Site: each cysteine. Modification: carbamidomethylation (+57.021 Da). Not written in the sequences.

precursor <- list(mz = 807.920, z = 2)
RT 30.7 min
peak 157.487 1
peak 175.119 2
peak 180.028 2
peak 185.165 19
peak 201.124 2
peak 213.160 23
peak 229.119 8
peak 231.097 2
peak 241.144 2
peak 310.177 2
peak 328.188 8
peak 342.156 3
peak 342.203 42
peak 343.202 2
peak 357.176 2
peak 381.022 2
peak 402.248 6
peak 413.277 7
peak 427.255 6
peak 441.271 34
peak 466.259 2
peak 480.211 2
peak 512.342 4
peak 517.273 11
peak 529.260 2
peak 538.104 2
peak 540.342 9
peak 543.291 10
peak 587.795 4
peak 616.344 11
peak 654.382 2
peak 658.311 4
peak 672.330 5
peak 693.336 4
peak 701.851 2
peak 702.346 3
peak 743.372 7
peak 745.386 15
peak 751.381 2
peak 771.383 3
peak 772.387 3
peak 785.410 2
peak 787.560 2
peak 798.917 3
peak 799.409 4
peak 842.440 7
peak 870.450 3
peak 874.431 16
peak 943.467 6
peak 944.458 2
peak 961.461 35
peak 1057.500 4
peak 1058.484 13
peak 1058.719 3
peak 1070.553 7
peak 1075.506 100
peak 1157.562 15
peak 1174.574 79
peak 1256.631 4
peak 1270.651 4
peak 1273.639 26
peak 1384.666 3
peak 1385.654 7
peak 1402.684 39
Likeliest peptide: IVEVVNSEEVDNLR
Estimated confidence: confident
Mods: none
Formula: C68H115N19O26
Intensity explained: 85%
Bonds covered: 12 of 13
Taxon: Ferrimicrobium acidiphilum
Fragment matches:
peak 157.487 1 unassigned
peak 175.119 2 y1
peak 180.028 2 unassigned
peak 185.165 19 a2
peak 201.124 2 int VE-CO
peak 213.160 23 b2
peak 229.119 8 int VE
peak 231.097 2 unassigned
peak 241.144 2 unassigned
peak 310.177 2 int VEV-H2O
peak 328.188 8 int VEV
peak 342.156 3 unassigned
peak 342.203 42 b3
peak 343.202 2 unassigned
peak 357.176 2 unassigned
peak 381.022 2 unassigned
peak 402.248 6 y3
peak 413.277 7 a4
peak 427.255 6 int VEVV
peak 441.271 34 b4
peak 466.259 2 unassigned
peak 480.211 2 unassigned
peak 512.342 4 a5
peak 517.273 11 y4
peak 529.260 2 unassigned
peak 538.104 2 unassigned
peak 540.342 9 b5
peak 543.291 10 unassigned
peak 587.795 4 y10++
peak 616.344 11 y5
peak 654.382 2 b6
peak 658.311 4 unassigned
peak 672.330 5 unassigned
peak 693.336 4 y12-NH3++
peak 701.851 2 y12++
peak 702.346 3 y12++ isotope
peak 743.372 7 unassigned
peak 745.386 15 y6
peak 751.381 2 y13++
peak 771.383 3 unassigned
peak 772.387 3 unassigned
peak 785.410 2 unassigned
peak 787.560 2 unassigned
peak 798.917 3 prec-H2O++
peak 799.409 4 prec-NH3++
peak 842.440 7 unassigned
peak 870.450 3 b8
peak 874.431 16 y7
peak 943.467 6 unassigned
peak 944.458 2 unassigned
peak 961.461 35 y8
peak 1057.500 4 y9-H2O
peak 1058.484 13 y9-NH3
peak 1058.719 3 unassigned
peak 1070.553 7 unassigned
peak 1075.506 100 y9
peak 1157.562 15 unassigned
peak 1174.574 79 y10
peak 1256.631 4 y11-NH3
peak 1270.651 4 unassigned
peak 1273.639 26 y11
peak 1384.666 3 y12-H2O
peak 1385.654 7 y12-NH3
peak 1402.684 39 y12

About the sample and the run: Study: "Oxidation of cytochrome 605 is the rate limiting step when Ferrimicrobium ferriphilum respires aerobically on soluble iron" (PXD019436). Origin (species): Ferrimicrobium acidiphilum DSM 19497. Conditions of this sample: strain: DSM 19497; material: cells. Protein digestion was performed with trypsin. Instrument used: Orbitrap Fusion. Fragmentation used: HCD.